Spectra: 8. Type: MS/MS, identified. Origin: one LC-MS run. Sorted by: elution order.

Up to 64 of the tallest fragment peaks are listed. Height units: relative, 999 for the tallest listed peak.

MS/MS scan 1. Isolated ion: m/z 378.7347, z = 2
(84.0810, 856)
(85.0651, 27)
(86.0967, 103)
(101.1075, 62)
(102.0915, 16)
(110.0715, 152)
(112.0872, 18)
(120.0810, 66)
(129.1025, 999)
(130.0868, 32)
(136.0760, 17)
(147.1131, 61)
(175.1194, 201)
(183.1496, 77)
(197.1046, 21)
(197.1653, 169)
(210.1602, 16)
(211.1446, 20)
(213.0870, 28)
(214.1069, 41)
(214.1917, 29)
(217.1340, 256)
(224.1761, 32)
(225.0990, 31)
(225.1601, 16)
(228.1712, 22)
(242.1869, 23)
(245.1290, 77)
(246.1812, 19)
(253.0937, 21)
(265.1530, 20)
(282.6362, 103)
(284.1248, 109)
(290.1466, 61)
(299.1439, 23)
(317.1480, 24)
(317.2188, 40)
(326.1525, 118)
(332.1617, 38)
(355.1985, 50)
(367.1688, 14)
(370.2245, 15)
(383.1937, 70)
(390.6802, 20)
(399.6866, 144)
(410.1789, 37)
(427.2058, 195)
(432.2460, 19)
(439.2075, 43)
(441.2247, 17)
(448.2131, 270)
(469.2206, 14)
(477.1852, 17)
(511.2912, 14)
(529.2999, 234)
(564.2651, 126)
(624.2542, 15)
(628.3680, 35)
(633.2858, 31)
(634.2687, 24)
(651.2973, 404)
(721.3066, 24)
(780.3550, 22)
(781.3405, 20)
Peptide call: KVPDAVK - strong, 90%
Modified residues: none | Theoretical neutral mass: 755.4541 Da | Share of listed intensity explained: 42% | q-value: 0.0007
Fragment matches:
  84.0810 imm K-NH3
  101.1075 a1
  129.1025 y1-H2O
  130.0868 y1-NH3
  147.1131 y1
  210.1602 b2-H2O
  211.1446 b2-NH3
  228.1712 b2
  246.1812 y2
  265.1530 y5^2
  317.2188 y3
  370.2245 parent-NH3^2
  432.2460 y4
  511.2912 b5
  529.2999 y5
  628.3680 y6

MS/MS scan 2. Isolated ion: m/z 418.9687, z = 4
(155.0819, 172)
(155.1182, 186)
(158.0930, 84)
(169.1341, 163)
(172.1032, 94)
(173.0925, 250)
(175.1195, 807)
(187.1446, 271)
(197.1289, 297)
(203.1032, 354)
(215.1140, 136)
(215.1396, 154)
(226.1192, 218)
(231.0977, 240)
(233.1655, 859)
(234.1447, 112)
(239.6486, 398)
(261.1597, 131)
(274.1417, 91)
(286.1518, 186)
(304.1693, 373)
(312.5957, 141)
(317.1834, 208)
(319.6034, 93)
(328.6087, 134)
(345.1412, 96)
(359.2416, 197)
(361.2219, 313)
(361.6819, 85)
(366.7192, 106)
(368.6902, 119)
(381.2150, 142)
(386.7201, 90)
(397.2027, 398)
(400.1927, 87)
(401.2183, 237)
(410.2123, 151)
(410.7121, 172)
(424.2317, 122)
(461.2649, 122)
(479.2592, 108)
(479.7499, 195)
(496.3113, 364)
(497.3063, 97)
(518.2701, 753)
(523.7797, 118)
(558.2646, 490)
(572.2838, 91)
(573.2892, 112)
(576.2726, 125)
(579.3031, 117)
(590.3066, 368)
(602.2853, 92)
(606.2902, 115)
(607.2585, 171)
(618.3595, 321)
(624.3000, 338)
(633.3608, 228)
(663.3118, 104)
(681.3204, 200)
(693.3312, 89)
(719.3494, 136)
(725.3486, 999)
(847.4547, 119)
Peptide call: TATPQQAQDVHHALR - very strong, 99%
Modified residues: none | Theoretical neutral mass: 1671.8441 Da | Share of listed intensity explained: 21% | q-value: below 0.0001
Fragment matches:
  155.0819 b2-H2O
  158.0930 y1-NH3
  173.0925 b2
  175.1195 y1
  274.1417 b3
  317.1834 y5^2
  359.2416 y3
  366.7192 y6^2
  424.2317 y7^2
  479.2592 y8-H2O^2
  479.7499 y8-NH3^2
  523.7797 y9^2
  633.3608 y5
  681.3204 b7-NH3
  693.3312 b13^2
  847.4547 y7

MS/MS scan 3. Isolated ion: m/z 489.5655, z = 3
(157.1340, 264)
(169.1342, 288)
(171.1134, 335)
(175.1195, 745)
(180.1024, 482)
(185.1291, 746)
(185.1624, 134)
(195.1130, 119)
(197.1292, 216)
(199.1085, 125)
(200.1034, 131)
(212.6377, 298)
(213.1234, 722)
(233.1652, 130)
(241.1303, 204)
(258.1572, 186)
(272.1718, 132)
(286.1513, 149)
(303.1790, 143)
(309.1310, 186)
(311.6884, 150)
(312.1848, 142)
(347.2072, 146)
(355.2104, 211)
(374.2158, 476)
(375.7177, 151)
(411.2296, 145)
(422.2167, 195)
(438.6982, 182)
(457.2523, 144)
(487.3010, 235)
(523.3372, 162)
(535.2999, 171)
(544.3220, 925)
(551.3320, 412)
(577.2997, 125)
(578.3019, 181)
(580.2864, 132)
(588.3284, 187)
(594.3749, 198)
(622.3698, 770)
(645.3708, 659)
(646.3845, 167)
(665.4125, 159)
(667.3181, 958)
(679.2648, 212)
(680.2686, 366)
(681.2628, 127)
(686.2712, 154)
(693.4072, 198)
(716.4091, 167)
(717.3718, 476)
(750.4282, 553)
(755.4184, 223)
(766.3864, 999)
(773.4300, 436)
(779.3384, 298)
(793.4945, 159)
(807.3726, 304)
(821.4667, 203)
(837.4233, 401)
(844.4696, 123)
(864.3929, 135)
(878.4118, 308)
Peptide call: GNHILVM(ox)C(cam)DTYK - strong, 90%
Modified residues: oxidation on M7 and carbamidomethylation on C8 | Theoretical neutral mass: 1465.6694 Da | Share of listed intensity explained: 4% | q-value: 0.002
Fragment matches:
  309.1310 b3
  411.2296 y3
  422.2167 b4
  535.2999 b5
  686.2712 y5
Likely co-fragmented peptide: TRPPVAAGATGLAQR, 3+, precursor 489.28. Ions: y1 175.1195, b2 258.1572, y2 303.1790, b3 355.2104, y3 374.2158, y4 487.3010, y5 544.3220, b5 551.3320, b6 622.3698, y6 645.3708, b7 693.4072, y7 716.4091, b8 750.4282, y8 773.4300, b9 821.4667, y9 844.4696

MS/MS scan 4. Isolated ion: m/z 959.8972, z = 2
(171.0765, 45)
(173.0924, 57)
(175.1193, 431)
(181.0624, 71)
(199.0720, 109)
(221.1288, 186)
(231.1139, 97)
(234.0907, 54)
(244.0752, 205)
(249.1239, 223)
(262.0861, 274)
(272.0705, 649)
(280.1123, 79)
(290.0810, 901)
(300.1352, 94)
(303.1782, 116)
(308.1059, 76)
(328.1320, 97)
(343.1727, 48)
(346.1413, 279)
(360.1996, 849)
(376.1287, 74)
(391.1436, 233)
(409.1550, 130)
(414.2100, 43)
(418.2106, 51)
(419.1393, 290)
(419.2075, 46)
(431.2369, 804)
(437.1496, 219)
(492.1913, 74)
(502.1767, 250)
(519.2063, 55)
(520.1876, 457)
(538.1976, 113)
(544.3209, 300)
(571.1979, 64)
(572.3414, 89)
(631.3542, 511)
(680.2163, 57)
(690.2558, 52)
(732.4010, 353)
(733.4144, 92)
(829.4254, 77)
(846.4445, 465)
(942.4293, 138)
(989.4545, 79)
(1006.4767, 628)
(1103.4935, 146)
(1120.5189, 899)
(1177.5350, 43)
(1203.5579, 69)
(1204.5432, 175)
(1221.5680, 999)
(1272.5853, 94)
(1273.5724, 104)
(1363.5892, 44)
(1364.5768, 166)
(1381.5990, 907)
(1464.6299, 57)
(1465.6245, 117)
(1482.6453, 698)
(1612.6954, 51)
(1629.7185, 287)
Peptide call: EC(cam)FTC(cam)TNC(cam)NTSLAGQR - very strong, 99%
Modified residues: carbamidomethylation on C2, carbamidomethylation on C5 and carbamidomethylation on C8 | Theoretical neutral mass: 1917.7768 Da | Share of listed intensity explained: 85% | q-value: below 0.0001
Fragment matches:
  175.1193 y1
  221.1288 int FT-CO
  231.1139 int FT-H2O
  249.1239 int FT
  262.0861 a2
  272.0705 b2-H2O
  280.1123 int C(cam)F-CO
  290.0810 b2
  303.1782 y2
  308.1059 int C(cam)F
  343.1727 y3-NH3
  360.1996 y3
  376.1287 int C(cam)TN
  409.1550 a3
  414.2100 y4-NH3
  419.1393 b3-H2O
  431.2369 y4
  437.1496 b3
  520.1876 b4-H2O
  538.1976 b4
  544.3209 y5
  631.3542 y6
  680.2163 b5-H2O
  732.4010 y7
  829.4254 y8-NH3
  846.4445 y8
  989.4545 y9-NH3
  1006.4767 y9
  1103.4935 y10-NH3
  1120.5189 y10
  1203.5579 y11-H2O
  1204.5432 y11-NH3
  1221.5680 y11
  1363.5892 y12-H2O
  1364.5768 y12-NH3
  1381.5990 y12
  1464.6299 y13-H2O
  1465.6245 y13-NH3
  1482.6453 y13
  1612.6954 y14-NH3
  1629.7185 y14

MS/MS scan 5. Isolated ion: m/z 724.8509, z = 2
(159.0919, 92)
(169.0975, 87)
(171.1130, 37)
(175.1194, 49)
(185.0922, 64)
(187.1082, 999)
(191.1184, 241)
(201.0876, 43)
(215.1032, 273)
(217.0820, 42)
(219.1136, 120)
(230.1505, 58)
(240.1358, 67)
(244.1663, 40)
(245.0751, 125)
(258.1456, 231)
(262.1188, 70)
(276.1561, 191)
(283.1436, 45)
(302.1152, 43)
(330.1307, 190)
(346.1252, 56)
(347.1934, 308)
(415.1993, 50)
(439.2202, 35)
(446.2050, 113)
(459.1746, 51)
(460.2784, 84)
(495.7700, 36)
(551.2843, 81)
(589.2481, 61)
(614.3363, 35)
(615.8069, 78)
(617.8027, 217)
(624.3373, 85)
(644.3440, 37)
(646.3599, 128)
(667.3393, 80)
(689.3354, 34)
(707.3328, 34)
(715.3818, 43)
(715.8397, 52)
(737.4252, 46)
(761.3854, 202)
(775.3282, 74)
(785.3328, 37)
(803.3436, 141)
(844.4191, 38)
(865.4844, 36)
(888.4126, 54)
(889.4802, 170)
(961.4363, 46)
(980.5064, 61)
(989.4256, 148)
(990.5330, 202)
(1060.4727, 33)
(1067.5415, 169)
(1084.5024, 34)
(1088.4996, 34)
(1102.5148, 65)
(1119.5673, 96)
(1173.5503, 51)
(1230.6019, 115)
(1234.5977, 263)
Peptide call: DVDETKDWIAEK - very strong, 99%
Modified residues: none | Theoretical neutral mass: 1447.6831 Da | Share of listed intensity explained: 68% | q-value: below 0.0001
Fragment matches:
  159.0919 imm W
  187.1082 a2
  201.0876 int AE
  215.1032 b2
  230.1505 int TK
  258.1456 y2-H2O
  276.1561 y2
  302.1152 int DW
  330.1307 b3
  346.1252 int DET
  347.1934 y3
  415.1993 int DWI
  459.1746 b4
  460.2784 y4
  495.7700 y8^2
  551.2843 y9-H2O^2
  617.8027 y10^2
  646.3599 y5
  667.3393 y11^2
  715.8397 parent-H2O^2
  761.3854 y6
  785.3328 b7-H2O
  803.3436 b7
  889.4802 y7
  989.4256 b8
  990.5330 y8
  1084.5024 b9-H2O
  1102.5148 b9
  1119.5673 y9
  1173.5503 b10
  1234.5977 y10
Likely co-fragmented peptide: AFYSDQLGKYEK, 2+, precursor 724.86. Ions: b2 219.1136, y3 439.2202, y5 624.3373, y6 737.4252, y7 865.4844, y8 980.5064, y9 1067.5415, y10 1230.6019

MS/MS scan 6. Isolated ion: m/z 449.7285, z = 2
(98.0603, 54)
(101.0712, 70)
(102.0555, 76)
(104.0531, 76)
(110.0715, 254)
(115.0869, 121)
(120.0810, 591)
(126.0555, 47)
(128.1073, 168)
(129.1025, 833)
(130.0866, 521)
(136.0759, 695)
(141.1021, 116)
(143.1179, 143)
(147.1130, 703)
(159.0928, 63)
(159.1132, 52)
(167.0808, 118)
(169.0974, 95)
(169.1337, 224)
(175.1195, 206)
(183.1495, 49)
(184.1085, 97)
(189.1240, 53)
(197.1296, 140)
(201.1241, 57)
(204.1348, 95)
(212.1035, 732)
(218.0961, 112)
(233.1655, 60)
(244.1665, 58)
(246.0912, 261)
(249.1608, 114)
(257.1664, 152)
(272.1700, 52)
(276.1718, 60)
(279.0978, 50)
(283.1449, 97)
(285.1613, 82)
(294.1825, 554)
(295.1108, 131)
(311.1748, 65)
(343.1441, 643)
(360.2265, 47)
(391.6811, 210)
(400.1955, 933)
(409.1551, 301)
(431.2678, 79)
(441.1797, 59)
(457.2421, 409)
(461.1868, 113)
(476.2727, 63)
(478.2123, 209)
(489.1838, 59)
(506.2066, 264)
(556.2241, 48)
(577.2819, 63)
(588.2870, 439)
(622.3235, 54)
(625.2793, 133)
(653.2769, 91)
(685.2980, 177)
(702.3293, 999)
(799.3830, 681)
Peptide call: VPNMYFK - very strong, 99%
Modified residues: none | Theoretical neutral mass: 897.4419 Da | Share of listed intensity explained: 76% | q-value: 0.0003
Fragment matches:
  104.0531 imm M
  120.0810 imm F
  129.1025 y1-H2O
  130.0866 y1-NH3
  136.0759 imm Y
  147.1130 y1
  169.1337 a2
  184.1085 int PN-CO
  197.1296 b2
  212.1035 int PN
  218.0961 int NM-CO
  246.0912 int NM
  276.1718 y2-H2O
  294.1825 y2
  295.1108 int MY
  311.1748 b3
  343.1441 int PNM
  391.6811 y6-NH3^2
  400.1955 y6^2
  409.1551 int NMY
  457.2421 y3
  506.2066 int PNMY
  556.2241 int NMYF
  588.2870 y4
  653.2769 int PNMYF
  685.2980 y5-NH3
  702.3293 y5
  799.3830 y6

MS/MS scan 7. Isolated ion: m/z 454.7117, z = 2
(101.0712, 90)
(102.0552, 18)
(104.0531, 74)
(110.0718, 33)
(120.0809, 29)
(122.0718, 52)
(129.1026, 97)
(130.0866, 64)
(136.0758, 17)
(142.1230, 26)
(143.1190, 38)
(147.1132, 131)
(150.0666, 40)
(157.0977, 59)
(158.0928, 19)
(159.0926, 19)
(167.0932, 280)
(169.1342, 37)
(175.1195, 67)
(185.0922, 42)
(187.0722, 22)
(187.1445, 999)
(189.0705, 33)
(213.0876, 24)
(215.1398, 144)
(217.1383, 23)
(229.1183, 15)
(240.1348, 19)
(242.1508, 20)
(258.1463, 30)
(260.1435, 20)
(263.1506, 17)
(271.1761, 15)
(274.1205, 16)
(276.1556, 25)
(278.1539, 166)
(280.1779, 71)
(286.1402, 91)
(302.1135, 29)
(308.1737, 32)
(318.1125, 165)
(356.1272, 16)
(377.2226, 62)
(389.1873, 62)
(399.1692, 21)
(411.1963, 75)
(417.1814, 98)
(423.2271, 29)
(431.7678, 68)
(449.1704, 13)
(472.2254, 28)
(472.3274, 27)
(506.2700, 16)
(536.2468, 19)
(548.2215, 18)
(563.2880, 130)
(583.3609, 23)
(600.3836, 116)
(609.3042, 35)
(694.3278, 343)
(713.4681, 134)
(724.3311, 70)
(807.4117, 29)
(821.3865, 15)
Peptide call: SPDWFEK - strong, 90%
Modified residues: none | Theoretical neutral mass: 907.4076 Da | Share of listed intensity explained: 16% | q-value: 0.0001
Fragment matches:
  102.0552 imm E
  120.0809 imm F
  129.1026 y1-H2O
  130.0866 y1-NH3
  147.1132 y1
  157.0977 a2
  159.0926 imm W
  185.0922 b2
  258.1463 y2-H2O
  276.1556 y2
  411.1963 y6^2
  423.2271 y3
  609.3042 y4
  724.3311 y5
  821.3865 y6
Likely co-fragmented peptide: TLMGEVMK, 2+, precursor 454.73. Ions: b2 215.1398, y2 278.1539, y3 377.2226, y5 563.2880, y6 694.3278, y7 807.4117

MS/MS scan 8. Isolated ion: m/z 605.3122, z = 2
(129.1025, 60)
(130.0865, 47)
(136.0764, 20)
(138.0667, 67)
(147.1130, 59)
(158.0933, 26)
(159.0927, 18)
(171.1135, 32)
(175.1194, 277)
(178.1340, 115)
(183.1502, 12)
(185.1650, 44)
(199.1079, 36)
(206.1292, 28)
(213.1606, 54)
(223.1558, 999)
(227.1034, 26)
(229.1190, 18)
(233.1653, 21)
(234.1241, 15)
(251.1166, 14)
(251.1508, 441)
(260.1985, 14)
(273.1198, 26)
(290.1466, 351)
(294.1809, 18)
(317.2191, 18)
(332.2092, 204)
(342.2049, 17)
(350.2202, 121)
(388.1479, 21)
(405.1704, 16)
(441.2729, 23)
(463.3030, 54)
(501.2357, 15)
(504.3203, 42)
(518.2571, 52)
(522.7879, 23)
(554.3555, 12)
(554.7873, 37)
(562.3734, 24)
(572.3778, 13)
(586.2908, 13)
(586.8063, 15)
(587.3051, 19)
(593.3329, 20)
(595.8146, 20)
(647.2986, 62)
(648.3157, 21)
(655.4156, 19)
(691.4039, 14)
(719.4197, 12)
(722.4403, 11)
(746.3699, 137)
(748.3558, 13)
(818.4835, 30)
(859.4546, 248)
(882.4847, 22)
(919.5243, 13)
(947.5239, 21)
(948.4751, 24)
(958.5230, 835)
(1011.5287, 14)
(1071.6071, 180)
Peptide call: TPEYM(ox)ALAGIK - strong, 90%
Modified residues: oxidation on M5 | Theoretical neutral mass: 1208.6111 Da | Share of listed intensity explained: 9% | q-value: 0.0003
Fragment matches:
  129.1025 y1-H2O
  130.0865 y1-NH3
  136.0764 imm Y
  147.1130 y1
  171.1135 a2
  199.1079 b2
  260.1985 y2
  317.2191 y3
  522.7879 y10-CH4SO^2
  554.7873 y10^2
  572.3778 y6
  655.4156 y7-CH4SO
  719.4197 y7
  818.4835 y8-CH4SO
  882.4847 y8
  947.5239 y9-CH4SO
  1011.5287 y9
Likely co-fragmented peptide: HIVLVEIDDR, 2+, precursor 604.84. Ions: y1 175.1194, b2 251.1508, y2 290.1466, b3 350.2202, y3 405.1704, b4 463.3030, y4 518.2571, b5 562.3734, y5 647.2986, y6 746.3699, y7 859.4546, b8 919.5243, y8 958.5230, y9 1071.6071

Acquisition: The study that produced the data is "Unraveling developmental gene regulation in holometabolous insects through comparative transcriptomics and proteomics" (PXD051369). Material from Bombyx mori was analysed. Conditions of this sample: material: whole animal; time: pupa, day 3 post-pupation; stage: pupa. The protease here was trypsin. Acquisition: HCD on Orbitrap Exploris 480.